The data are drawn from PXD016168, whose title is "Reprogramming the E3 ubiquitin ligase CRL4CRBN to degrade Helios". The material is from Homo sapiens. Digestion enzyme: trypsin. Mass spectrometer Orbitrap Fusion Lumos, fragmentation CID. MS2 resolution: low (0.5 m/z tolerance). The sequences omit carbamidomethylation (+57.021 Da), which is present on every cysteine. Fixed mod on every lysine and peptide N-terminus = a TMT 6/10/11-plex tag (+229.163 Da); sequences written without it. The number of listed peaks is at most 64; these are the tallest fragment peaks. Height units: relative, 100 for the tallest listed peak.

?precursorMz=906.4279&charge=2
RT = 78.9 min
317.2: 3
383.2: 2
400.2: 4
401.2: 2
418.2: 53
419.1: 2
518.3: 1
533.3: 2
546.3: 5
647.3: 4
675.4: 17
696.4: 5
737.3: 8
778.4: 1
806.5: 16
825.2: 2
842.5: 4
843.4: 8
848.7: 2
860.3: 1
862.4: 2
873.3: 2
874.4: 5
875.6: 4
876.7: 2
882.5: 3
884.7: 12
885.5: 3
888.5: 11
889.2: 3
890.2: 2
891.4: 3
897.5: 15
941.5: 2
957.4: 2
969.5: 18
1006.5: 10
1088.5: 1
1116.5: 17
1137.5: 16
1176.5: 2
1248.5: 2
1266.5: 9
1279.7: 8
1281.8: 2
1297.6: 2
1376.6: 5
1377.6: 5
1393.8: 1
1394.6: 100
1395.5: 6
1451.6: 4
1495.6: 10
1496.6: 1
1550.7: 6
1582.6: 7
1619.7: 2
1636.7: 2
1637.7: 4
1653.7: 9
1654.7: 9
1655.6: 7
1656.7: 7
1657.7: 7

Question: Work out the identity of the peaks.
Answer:
| m/z | ion |
|---|---|
| 533.3 | y5 |
| 696.4 | y6 |
| 843.4 | y7 |
| 1006.5 | y8 |
| 1137.5 | y9 |
| 1266.5 | y10 |
| 1394.6 | y11 |
| 1495.6 | y12 |
| 317.2 | b1 |
| 546.3 | b3 |
| 675.4 | b4 |
| 806.5 | b5 |
| 969.5 | b6 |
| 1116.5 | b7 |
| 1279.7 | b8 |
| 1451.6 | b10 |
| 1550.7 | b11 |
| 1637.7 | b12 |
| 1248.5 | y10-18 |
| 1619.7 | b12-18 |
| 518.3 | a3 |
| 647.3 | a4 |
| 941.5 | a6 |
| 418.2 | y4 or b2 |
| 897.5 | prec-18(2+) |
| 1395.5 | y11 13C |
| 1496.6 | y12 13C |

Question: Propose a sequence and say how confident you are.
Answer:
* STQEMYFYDGVSR - 0.99

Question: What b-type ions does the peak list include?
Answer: b1, b3, b4, b5, b6, b7, b8, b10, b11 and b12.